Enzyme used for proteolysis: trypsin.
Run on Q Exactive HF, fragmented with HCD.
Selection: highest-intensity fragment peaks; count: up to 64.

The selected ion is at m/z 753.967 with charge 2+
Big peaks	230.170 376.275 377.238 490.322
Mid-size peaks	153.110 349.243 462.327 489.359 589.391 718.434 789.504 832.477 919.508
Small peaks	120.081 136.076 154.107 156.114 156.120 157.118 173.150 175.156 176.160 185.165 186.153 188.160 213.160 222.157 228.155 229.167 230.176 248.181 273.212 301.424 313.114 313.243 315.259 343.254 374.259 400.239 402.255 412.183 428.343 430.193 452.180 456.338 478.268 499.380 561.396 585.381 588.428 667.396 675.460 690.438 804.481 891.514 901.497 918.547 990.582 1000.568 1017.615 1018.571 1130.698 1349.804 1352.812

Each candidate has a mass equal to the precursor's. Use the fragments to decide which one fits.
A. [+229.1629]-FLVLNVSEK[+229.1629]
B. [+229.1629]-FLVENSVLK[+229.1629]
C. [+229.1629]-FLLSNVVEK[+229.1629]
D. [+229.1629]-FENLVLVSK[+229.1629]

It is B, [+229.1629]-FLVENSVLK[+229.1629].

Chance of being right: 99%
Peak annotations: y(1) at 376.275, y(2) at 489.359, y(3) at 588.428, y(4) at 675.460, y(5) at 789.504, y(6) at 918.547, y(7) at 1017.615, y(8) at 1130.698, b(1) at 377.238, b(2) at 490.322, b(3) at 589.391, b(4) at 718.434, b(5) at 832.477, b(6) at 919.508, b(7) at 1018.571, b(6)-H2O at 901.497, b(7)-H2O at 1000.568, a(1) at 349.243, a(2) at 462.327, a(3) at 561.396, a(4) at 690.438, a(5) at 804.481, a(6) at 891.514, a(7) at 990.582, internal-LV-CO at 185.165, internal-LV at 213.160, internal-VENS at 430.193, immonium F at 120.081, tag ion at 230.170